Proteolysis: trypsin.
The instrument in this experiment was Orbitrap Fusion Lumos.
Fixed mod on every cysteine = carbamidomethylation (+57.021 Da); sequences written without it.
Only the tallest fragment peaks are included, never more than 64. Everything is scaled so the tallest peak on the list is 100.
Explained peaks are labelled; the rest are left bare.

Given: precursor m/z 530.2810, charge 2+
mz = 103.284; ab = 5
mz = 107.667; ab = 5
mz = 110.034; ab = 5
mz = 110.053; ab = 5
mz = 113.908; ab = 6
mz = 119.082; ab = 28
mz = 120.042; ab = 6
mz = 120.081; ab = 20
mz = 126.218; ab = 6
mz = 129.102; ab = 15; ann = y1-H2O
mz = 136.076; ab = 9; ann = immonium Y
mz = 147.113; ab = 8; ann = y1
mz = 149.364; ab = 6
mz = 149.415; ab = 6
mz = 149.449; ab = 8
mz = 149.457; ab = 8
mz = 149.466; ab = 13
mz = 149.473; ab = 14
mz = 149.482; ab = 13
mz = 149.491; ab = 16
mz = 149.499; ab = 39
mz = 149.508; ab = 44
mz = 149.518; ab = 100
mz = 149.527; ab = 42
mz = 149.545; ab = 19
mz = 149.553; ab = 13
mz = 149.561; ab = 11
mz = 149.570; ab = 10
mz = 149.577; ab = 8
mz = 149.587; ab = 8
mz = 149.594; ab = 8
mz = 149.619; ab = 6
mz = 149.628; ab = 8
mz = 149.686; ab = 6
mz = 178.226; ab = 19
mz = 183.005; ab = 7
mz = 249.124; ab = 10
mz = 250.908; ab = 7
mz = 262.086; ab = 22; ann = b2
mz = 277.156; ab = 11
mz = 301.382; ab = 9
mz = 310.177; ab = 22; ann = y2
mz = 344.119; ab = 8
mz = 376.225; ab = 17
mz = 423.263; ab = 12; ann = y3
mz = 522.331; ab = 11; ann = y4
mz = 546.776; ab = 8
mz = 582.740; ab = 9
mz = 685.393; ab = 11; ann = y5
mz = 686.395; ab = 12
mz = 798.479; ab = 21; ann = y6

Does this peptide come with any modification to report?
None.

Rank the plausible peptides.
1) TCLYVIYK (confidence 0.99)

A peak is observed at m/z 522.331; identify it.
That's y4 at m/z 522.331, in other words the last 4 residues (VIYK), charge 1+.

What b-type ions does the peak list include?
b2.